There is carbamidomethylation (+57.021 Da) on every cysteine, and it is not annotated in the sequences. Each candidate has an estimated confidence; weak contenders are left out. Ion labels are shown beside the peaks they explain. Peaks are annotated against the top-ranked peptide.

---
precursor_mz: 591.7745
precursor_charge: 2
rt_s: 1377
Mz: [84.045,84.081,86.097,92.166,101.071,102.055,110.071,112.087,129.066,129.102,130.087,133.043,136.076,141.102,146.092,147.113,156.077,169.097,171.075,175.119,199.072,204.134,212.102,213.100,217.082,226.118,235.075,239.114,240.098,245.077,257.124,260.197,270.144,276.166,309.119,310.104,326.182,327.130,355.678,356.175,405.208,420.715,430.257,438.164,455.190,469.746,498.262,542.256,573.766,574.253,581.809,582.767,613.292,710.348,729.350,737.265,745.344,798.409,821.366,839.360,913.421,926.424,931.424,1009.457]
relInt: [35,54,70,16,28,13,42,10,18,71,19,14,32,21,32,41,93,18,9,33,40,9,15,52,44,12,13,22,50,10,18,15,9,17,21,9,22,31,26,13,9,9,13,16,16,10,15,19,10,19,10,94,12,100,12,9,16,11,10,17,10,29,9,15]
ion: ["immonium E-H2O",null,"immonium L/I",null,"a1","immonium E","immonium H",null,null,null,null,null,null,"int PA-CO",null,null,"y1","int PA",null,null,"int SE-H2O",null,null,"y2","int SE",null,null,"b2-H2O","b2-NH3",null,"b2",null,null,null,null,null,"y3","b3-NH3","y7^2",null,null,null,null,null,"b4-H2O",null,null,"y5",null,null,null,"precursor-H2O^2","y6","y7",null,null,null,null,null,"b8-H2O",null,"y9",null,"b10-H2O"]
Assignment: QQSEPASELGH (99%)
PTMs: none; Molecular formula: C48H75N15O20; Calculated monoisotopic mass: 1181.5313 Da; Precursor error: +2.7 ppm; Bond coverage: 7 of 10; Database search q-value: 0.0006; From protein: ADP-ribosylation factor GTPase-activating protein 1 (Arfgap1, V9GXM1); Residues: 245-255; Precursor neutral mass: 1181.534 Da; Peptide ends: one end was not made by the enzyme; Order not fixed by the main ion series: S3-E4, S7-E8

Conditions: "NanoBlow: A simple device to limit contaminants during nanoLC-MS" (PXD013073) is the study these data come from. The sample originates from Mus musculus. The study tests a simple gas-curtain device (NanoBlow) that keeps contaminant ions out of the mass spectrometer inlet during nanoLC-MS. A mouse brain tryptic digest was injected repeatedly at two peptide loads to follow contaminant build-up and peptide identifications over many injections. Recorded for this sample: material: brain tryptic digest; dose: 100 ng peptide injected. The digest was prepared with trypsin. Measured on Q Exactive (HCD).